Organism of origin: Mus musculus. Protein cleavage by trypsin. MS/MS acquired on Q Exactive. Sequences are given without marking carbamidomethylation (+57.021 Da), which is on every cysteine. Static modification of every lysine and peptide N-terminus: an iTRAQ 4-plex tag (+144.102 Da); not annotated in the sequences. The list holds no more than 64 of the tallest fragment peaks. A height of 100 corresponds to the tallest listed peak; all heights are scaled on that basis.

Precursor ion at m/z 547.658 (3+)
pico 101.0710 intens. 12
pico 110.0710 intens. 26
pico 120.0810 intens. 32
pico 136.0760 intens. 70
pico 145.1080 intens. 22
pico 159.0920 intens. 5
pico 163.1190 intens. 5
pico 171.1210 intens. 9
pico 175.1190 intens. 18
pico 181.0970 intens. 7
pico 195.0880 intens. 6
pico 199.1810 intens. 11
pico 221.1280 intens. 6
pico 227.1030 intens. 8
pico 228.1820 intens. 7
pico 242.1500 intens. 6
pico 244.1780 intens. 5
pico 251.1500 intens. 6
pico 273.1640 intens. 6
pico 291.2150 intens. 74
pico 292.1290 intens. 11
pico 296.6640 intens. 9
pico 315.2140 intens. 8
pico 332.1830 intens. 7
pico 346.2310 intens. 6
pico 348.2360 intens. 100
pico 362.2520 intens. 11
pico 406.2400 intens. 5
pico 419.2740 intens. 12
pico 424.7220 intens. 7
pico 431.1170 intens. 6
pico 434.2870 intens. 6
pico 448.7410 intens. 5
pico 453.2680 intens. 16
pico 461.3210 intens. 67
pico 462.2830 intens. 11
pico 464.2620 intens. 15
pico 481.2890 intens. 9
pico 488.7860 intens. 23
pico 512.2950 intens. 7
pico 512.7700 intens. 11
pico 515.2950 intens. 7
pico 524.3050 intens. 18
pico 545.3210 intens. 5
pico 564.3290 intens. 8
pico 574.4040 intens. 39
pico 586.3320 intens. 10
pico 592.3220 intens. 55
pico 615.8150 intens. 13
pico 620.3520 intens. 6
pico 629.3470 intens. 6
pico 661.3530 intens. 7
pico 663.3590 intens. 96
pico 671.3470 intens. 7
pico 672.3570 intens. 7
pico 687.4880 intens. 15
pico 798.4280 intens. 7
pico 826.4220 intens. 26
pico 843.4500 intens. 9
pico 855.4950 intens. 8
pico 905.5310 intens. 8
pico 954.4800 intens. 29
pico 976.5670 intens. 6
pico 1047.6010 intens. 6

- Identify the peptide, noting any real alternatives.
  ATFQAYQILIGK
Probability correct: 99%
Also possible: none in contention

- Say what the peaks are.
  101.0710 is immonium Q; 120.0810 is immonium F; 136.0760 is immonium Y; 145.1080 is whole tag; 242.1500 is QI internal; 291.2150 is y1; 292.1290 is YQ internal; 348.2360 is y2; 461.3210 is y3; 464.2620 is b3; 564.3290 is a4; 574.4040 is y4; 592.3220 is b4; 663.3590 is b5; 687.4880 is y5; 798.4280 is a6; 826.4220 is b6; 954.4800 is b7

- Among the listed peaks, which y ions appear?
  y1, y2, y3, y4 and y5.

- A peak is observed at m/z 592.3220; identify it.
  For m/z 592.3220, the assignment is b4: the first 4 residues (ATFQ), charge 1+.

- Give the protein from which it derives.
  Annexin A13 (Anxa13, Q99JG3), residues 208 to 219.